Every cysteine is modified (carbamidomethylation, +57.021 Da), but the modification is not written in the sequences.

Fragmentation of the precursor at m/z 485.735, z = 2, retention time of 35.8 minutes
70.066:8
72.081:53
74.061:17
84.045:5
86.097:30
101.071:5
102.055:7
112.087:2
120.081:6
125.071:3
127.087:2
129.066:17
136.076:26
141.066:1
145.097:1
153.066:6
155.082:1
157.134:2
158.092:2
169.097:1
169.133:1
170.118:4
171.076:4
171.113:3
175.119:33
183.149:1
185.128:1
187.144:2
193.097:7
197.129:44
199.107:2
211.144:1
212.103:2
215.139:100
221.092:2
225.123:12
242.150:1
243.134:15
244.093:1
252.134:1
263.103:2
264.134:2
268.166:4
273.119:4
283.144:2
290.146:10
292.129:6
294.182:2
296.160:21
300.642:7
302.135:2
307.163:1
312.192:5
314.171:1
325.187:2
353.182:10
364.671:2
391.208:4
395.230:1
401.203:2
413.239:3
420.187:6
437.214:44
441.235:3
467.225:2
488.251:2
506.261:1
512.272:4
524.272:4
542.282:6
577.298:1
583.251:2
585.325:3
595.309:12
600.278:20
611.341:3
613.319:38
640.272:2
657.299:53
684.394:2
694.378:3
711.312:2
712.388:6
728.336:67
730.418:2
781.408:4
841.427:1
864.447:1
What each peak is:
- 175.119: y1 +R
- 290.146: y2 +D
- 437.214: y3 +F
- 600.278: y4 +Y
- 300.642: y4²⁺
- 657.299: y5 +G
- 728.336: y6 +A
- 364.671: y6²⁺
- 841.427: y7 +I
- 243.134: b2 +EI
- 314.171: b3 +A
- 158.092: y1-NH3
- 273.119: y2-NH3
- 420.187: y3-NH3
- 583.251: y4-NH3
- 292.129: y4-NH3²⁺
- 640.272: y5-NH3
- 711.312: y6-NH3
- 225.123: b2-H2O
- 296.160: b3-H2O
- 353.182: b4-H2O
- 102.055: a1
- 215.139: a2
- 101.071: int AG-CO
- 129.066: int AG
- 157.134: int IA-CO
- 185.128: int IA
- 193.097: int GY-CO
- 221.092: int GY
- 242.150: int IAG
- 263.103: int FD
- 84.045: immonium E-H2O
- 86.097: immonium L/I
- 112.087: immonium R-NH3
- 120.081: immonium F
- 136.076: immonium Y
Best candidate: EIAGYFDR
Chance of being right: 99%
Not ruled out: -
Elemental formula: C44H63N11O14
Calculated mass: 969.4556 Da
Bond coverage: 7 of 7
Protein: C-phycocyanin beta subunit (cpcB, Q54714)
Residues whose order the peaks leave open: none

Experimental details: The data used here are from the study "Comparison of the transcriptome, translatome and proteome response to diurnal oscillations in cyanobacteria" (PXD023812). Species: Synechocystis sp. PCC 6803 substr. GT-I. Sample details: strain: PCC 6803 substrain GT-I; material: cells; medium: BG-11; setting: turbidostat photobioreactor, artificial day-night light regime, 7% CO2. The protease here was trypsin. Instrument used: Q Exactive HF. Fragmentation used: HCD.